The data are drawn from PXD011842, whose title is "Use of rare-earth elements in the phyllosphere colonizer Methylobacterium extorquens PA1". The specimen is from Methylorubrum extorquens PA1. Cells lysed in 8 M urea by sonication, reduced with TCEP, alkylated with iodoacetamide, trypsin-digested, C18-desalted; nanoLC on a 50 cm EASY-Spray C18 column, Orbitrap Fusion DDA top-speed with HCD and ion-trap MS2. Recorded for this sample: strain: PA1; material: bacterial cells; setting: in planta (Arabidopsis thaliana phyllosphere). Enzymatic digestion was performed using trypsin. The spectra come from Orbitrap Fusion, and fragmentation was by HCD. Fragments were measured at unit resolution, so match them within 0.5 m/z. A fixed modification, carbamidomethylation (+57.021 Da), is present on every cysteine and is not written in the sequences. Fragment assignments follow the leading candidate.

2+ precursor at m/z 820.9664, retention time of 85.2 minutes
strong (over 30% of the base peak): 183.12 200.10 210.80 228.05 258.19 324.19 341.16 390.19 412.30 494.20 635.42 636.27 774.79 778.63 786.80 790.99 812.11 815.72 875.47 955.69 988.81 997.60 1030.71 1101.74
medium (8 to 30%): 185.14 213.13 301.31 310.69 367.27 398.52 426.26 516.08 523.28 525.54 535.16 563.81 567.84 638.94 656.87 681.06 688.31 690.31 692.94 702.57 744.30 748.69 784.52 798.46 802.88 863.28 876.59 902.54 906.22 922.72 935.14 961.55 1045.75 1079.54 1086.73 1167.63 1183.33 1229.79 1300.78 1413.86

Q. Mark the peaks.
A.
200.10	a2
228.05	b2
324.19	b3-NH3
341.16	b3
390.19	y3
412.30	b4
523.28	b5-NH3
635.42	b6-H2O
812.11	precursor-H2O²⁺
875.47	y8
876.59	y8 M+1
988.81	y9
1101.74	y10
1229.79	y11
1300.78	y12
1413.86	y13

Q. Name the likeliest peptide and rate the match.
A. QVLAQLITEAALDQK (confidence 0.99)

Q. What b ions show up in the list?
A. b2, b3 and b4.

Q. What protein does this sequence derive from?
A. Parvulin-like PPIase (KEC54_26695, A0AAX3WEU1), residues 91 to 105; it is shared, with other genes numbering 2.

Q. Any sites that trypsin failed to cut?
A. Missed sites: 0.

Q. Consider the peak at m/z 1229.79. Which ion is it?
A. Peak m/z 1229.79 -> y11: the last 11 residues (QLITEAALDQK), charge 1+.